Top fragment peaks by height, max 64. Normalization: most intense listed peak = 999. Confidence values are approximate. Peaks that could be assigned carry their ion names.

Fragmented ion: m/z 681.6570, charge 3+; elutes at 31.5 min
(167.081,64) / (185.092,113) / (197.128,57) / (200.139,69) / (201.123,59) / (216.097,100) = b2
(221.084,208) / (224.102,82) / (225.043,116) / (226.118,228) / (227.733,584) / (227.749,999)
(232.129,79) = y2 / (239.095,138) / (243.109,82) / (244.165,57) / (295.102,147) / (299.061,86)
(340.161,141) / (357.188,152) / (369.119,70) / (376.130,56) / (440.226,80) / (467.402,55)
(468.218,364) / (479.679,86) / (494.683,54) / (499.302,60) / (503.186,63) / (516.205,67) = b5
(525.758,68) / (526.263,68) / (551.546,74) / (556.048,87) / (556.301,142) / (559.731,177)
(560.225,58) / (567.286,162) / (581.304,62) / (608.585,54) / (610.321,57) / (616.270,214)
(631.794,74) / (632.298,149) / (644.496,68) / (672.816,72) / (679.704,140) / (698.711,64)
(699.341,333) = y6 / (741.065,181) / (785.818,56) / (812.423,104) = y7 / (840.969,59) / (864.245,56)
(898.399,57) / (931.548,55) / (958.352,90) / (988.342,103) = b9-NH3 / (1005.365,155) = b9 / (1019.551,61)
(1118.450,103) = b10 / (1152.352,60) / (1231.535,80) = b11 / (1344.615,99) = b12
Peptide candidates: {"NTNDANSC(cam)QIIIPQNQVN": "90%"}
Formula: C82H135N27O32S
Theoretical neutral mass: 2041.9487 Da
Mass error: +0.2 ppm
Intensity explained: 15%
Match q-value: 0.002
Order not fixed by the main ion series: N1-T2, N3-A5, N6-Q9, P13-Q16, V17-N18

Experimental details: Cleaved with trypsin. Fragmentation was done with HCD.